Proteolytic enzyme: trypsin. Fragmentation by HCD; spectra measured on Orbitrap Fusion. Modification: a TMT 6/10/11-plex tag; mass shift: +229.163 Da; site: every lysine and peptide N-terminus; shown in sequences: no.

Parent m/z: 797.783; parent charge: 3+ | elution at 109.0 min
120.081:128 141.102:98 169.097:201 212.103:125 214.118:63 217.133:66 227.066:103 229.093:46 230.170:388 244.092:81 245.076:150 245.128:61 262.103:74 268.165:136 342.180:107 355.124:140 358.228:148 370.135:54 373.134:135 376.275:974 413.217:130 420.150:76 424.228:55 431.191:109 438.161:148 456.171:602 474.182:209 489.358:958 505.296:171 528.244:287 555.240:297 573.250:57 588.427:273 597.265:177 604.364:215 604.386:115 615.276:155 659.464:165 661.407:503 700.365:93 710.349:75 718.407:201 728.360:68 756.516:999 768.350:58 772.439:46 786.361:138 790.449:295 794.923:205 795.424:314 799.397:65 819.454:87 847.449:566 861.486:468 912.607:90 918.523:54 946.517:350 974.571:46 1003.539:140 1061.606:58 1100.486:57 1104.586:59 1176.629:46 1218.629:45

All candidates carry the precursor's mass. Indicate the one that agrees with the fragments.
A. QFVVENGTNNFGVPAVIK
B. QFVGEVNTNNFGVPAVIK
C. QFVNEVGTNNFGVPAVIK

Answer C: QFVNEVGTNNFGVPAVIK.

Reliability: high
Fragment matches:
120.081,imm F
141.102,int PA-CO
169.097,int PA
214.118,int VN
229.093,int NN
230.170,cleaved tag
244.092,int NE
268.165,int VPA
358.228,b1
376.275,y1
489.358,y2
505.296,b2
588.427,y3
604.364,b3
659.464,y4
718.407,b4
756.516,y5
819.454,a5
847.449,b5
912.607,y7
918.523,a6
946.517,b6
1003.539,b7
1104.586,b8
1218.629,b9